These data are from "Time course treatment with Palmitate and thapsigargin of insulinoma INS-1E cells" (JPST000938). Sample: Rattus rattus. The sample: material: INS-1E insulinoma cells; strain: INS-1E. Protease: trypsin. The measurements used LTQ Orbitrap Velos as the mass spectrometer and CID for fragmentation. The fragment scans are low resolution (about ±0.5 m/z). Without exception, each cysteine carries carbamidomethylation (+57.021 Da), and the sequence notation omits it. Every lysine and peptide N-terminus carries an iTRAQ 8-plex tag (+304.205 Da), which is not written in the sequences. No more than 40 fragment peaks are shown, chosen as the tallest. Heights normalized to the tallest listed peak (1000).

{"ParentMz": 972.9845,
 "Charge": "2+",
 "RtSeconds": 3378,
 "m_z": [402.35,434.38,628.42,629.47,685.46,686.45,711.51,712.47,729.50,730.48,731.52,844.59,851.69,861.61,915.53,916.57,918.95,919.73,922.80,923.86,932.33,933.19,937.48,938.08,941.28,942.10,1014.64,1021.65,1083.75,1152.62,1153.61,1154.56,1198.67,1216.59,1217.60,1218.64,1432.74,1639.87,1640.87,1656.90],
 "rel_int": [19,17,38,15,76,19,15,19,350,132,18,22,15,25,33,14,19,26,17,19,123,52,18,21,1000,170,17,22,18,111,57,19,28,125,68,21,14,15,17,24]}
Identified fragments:
- y3, 402.35
- y5, 628.42
- y5 iso1, 629.47
- y6, 729.50
- y6 iso1, 730.48
- y7, 844.59
- y8, 915.53
- y8 iso1, 916.57
- b8-H2O, 1198.67
- b8, 1216.59
- b8 iso1, 1217.60
- b12-H2O, 1639.87
Rank 1: QSFTM(+31.99)VADTPENLR (40%) or something else (60%)
Observed mass: 1943.954 Da